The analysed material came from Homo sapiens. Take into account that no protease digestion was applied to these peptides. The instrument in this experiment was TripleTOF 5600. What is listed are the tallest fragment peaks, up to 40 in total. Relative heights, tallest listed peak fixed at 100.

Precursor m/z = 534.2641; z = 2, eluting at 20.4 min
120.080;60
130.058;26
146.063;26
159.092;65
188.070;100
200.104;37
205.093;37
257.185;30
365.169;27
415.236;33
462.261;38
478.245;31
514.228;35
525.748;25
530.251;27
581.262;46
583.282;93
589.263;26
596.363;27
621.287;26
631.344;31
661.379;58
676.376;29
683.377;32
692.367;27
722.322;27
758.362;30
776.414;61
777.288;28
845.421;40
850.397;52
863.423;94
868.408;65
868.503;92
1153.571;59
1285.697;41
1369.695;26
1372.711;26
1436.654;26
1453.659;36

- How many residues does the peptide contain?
  Residue count: 9.

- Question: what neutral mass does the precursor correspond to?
  1066.514 Da; that is (m/z − 1.00728) times 2.

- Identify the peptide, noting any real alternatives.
  AQKSFVDSW
Chance of being right: 0.99

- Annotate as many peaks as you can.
  120.080  imm. F
159.092  imm. W
200.104  b2
205.093  y1
415.236  b4
525.748  prec-NH3++
661.379  b6
722.322  y6-H2O
758.362  b7-H2O
776.414  b7
845.421  b8-H2O
850.397  y7-H2O
863.423  b8
868.408  y7